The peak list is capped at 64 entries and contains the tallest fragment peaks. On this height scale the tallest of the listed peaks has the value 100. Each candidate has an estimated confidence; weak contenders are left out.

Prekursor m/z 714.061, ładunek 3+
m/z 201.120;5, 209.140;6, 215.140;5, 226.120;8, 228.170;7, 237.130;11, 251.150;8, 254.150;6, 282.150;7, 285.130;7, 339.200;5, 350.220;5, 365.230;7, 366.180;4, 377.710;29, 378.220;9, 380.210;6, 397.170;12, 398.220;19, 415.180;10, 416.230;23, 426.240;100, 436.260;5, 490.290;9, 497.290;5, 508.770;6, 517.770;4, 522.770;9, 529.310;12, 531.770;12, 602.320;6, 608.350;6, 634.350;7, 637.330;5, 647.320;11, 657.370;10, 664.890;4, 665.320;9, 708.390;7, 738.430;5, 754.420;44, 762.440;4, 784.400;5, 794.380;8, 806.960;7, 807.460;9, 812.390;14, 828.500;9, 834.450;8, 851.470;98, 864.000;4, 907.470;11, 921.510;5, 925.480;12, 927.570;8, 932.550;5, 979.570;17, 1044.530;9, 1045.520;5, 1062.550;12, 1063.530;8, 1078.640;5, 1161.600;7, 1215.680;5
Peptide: EGLDIHFIHVKPPQLPSGR
ID confidence: high
Calculated mass: 2139.1589 Da
Share of listed intensity explained: 83%
Source protein: Epoxide hydrolase 1 (Ephx1, P07687)
Species: Rattus norvegicus
Observed mass: 2139.161 Da
Residues whose order the peaks leave open: E1-D4, P16-R19
Assigned peaks: internal PQ 226.120 | internal VK 228.170 | internal IH 251.150 | b3-H2O+ 282.150 | internal PQL 339.200 | internal IHV 350.220 | internal HVK 365.230 | internal DIH 366.180 | y7++ 377.710 | b4-H2O+ 397.170 | y4-H2O+ 398.220 | b4+ 415.180 | y4+ 416.230 | y8++ 426.240 | y9++ 490.290 | internal FIHV 497.290 | b9-H2O++ 522.770 | y5+ 529.310 | b9++ 531.770 | y11++ 608.350 | a6+ 637.330 | b6-H2O+ 647.320 | y6+ 657.370 | y12++ 664.890 | b6+ 665.320 | precursor-NH3+++ 708.390 | y13++ 738.430 | y7+ 754.420 | a7+ 784.400 | b7-H2O+ 794.380 | y14++ 806.960 | y14++ 13C 807.460 | b7+ 812.390 | y8-NH3+ 834.450 | y8+ 851.470 | b8-H2O+ 907.470 | b8+ 925.480 | y9+ 979.570 | b9-H2O+ 1044.530 | b9+ 1062.550 | y10+ 1078.640 | b10+ 1161.600 | y11+ 1215.680

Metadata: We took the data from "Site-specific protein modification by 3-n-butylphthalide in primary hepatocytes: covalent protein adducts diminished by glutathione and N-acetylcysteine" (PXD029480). Derived from Rattus norvegicus. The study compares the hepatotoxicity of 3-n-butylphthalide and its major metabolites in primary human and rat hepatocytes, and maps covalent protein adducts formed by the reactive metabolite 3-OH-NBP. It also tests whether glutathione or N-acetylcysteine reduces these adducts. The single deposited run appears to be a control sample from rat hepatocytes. The protease used was trypsin. The experiment used Q Exactive HF-X as its mass spectrometer.